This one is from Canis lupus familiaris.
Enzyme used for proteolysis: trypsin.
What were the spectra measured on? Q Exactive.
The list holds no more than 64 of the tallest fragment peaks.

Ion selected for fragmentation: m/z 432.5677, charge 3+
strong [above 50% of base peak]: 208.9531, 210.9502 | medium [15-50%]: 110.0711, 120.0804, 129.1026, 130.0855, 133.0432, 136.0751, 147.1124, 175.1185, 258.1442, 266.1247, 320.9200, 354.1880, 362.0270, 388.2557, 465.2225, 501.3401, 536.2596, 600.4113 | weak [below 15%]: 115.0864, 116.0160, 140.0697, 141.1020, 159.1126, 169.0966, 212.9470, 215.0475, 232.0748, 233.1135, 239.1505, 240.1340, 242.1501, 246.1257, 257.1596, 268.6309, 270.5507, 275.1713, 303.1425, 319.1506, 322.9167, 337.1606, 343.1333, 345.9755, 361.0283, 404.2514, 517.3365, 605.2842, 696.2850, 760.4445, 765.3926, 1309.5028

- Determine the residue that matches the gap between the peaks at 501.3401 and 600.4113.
  Observed difference: 99.0712. Matching residue: valine (V). Residue mass: 99.0684.

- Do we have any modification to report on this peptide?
  Yes. Mods: carbamidomethylation on C6.

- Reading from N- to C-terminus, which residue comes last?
  Lysine, symbol K.

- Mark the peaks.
  - 147.1124: y(1)
- 275.1713: y(2)
- 388.2557: y(3)
- 501.3401: y(4)
- 600.4113: y(5)
- 760.4445: y(6)
- 266.1247: b(2)
- 337.1606: b(3)
- 465.2225: b(4)
- 233.1135: b(4) 2+
- 536.2596: b(5)
- 268.6309: b(5) 2+
- 696.2850: b(6)
- 129.1026: y(1)-H2O
- 130.0855: y(1)-NH3
- 257.1596: y(2)-H2O
- 258.1442: y(2)-NH3
- 319.1506: b(3)-H2O
- 110.0711: imm(H)
- 133.0432: imm(C(cam))

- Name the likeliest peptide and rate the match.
  HQAQAC[+57.0215]VLLQK
Probability: 99%